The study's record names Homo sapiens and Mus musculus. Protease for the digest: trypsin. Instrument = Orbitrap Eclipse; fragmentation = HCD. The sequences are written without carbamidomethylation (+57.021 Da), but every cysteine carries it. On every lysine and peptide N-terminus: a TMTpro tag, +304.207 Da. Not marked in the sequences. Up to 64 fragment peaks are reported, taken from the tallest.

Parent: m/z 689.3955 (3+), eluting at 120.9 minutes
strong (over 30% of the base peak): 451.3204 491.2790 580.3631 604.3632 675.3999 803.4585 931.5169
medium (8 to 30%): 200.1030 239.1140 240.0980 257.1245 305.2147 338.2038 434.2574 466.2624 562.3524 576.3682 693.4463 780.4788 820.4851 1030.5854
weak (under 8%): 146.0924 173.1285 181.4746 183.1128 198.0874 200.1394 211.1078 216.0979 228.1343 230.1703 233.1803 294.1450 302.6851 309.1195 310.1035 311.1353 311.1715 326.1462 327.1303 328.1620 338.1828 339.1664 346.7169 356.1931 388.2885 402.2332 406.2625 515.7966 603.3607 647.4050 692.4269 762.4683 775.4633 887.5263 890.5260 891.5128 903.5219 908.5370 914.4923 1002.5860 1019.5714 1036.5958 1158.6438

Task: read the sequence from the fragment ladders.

Precursor neutral mass is 2065.165 Da (m/z 689.3955, charge state 3+).

We read the y series from the C-terminus, starting from water plus a proton (19.018):
y1 451.3204: +432.3026 = K(+304.21)
y2 580.3631: +129.0427 = E
y3 693.4463: +113.0832 = L/I
y4 780.4788: +87.0325 = S
y5 908.5370: +128.0582 = Q
y6 1036.5958: +128.0588 = Q
Remainder from the last y ion to MH+: 1029.58 = a gap that this step does not resolve

b ions in order from the N-terminus, measured from a proton (1.007):
b1 434.2574: +433.2501 = E with the terminal +304.21
b2 491.2790: +57.0216 = G
b3 604.3632: +113.0842 = L/I
b4 675.3999: +71.0367 = A
b5 803.4585: +128.0586 = Q
b6 931.5169: +128.0584 = Q
b7 1030.5854: +99.0685 = V
b8 1158.6438: +128.0584 = Q

The match is the peptide EGLAQQVQQSLEK. Its calculated mass is 2065.166 Da. The masses do not tell L from I, so that choice is not read from the ladders.

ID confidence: high
Peak annotations: {"198.09": "internal QS-H2O", "200.10": "internal AQ", "200.14": "internal QV-CO", "216.10": "internal QS", "228.13": "internal QV", "257.12": "internal QQ", "305.21": "whole tag", "328.16": "internal AQQ", "356.19": "internal QQV", "406.26": "a1", "434.26": "b1", "451.32": "y1", "491.28": "b2", "562.35": "y2-H2O", "576.37": "a3", "580.36": "y2", "604.36": "b3", "647.41": "a4", "675.40": "b4", "693.45": "y3", "762.47": "y4-H2O", "775.46": "a5", "780.48": "y4", "803.46": "b5", "890.53": "y5-H2O", "891.51": "y5-NH3", "903.52": "a6", "908.54": "y5", "914.49": "b6-NH3", "931.52": "b6", "1002.59": "a7", "1019.57": "y6-NH3", "1030.59": "b7", "1036.60": "y6", "1158.64": "b8"}